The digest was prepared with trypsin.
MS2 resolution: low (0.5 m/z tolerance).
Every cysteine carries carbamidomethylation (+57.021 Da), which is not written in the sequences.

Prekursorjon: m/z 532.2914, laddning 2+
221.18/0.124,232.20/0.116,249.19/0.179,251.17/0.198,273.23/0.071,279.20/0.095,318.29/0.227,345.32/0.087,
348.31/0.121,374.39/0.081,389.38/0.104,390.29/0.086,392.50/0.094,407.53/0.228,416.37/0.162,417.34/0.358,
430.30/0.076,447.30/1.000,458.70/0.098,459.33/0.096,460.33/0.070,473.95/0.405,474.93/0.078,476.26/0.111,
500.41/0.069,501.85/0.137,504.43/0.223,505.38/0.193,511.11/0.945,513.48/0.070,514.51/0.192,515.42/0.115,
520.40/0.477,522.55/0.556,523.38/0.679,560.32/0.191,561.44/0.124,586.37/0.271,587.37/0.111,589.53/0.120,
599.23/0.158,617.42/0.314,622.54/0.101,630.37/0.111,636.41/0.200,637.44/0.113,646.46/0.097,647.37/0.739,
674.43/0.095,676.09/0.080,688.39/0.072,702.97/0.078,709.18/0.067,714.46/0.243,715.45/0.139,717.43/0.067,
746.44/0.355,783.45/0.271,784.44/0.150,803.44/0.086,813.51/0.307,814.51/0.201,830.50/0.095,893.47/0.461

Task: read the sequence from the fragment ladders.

The precursor at m/z 532.2914 with charge 2+ has a neutral mass of 1062.568 Da.

y ladder (C-terminus first), start = water + proton (19.018):
y(n) 390.29: +371.27 = a gap, not read here
y(n) 447.30: +57.01 = G
y(n) 560.32: +113.02 = L/I
y(n) 647.37: +87.05 = S
y(n) 746.44: +99.07 = V
y(n) 893.47: +147.03 = F
Intact peptide (MH+) less the final y ion: 170.11 = a gap consistent with A + V, or G + L/I

From a start of one proton (1.007), the b ions read from the N-terminal end:
b(n) 318.29: +317.28 = a gap consistent with M + W
b(n) 417.34: +99.05 = V
b(n) 617.42: +200.08 = a gap consistent with A + E, or L/I + S, or T + V
b(n) 674.43: +57.01 = G
b(n) 803.44: +129.01 = E
From: last b ion; to: whole peptide (MH+ - H2O); difference: 242.12 = a gap consistent with E + L/I, or K/Q + N

That gives <170.11>FVSLGE<242.12>; these steps do not settle the rest. Mass does not tell L from I, so L stands for either.

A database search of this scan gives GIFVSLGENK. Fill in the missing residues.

GI weighs 170.106, for the gap of 170.11.
NK weighs 242.138, for the gap of 242.12.
The whole peptide comes to 1062.571 Da, against 1062.568 measured.

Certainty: high
Annotated peaks: 318.29 (b3), 389.38 (a4), 390.29 (y3), 417.34 (b4), 430.30 (y4-NH3), 447.30 (y4), 523.38 (precursor-H2O++), 560.32 (y5), 617.42 (b6), 630.37 (y6-NH3), 646.46 (a7), 647.37 (y6), 674.43 (b7), 746.44 (y7), 803.44 (b8), 893.47 (y8)